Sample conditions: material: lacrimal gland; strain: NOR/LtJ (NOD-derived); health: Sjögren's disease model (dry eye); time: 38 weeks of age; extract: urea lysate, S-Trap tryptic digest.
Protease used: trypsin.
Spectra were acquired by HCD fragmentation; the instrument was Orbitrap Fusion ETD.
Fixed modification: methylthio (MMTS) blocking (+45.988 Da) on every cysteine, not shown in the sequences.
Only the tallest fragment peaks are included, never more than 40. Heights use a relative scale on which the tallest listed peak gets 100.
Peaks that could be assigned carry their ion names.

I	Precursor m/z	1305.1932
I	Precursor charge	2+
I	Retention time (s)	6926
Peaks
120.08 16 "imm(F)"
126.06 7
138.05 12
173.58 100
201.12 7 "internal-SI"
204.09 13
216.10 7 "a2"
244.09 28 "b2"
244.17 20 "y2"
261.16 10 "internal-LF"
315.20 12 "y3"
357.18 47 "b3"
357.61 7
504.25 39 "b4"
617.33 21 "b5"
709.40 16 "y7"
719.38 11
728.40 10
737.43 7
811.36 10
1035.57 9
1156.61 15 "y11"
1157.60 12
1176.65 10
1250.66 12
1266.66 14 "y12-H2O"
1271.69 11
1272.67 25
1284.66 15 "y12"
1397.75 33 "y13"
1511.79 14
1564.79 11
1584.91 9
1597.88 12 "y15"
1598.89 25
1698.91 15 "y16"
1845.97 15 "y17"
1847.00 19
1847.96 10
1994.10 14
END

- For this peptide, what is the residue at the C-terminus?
  That is lysine (K).

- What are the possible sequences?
  NELFLFFTSILQNFSVASHVAPK, 99%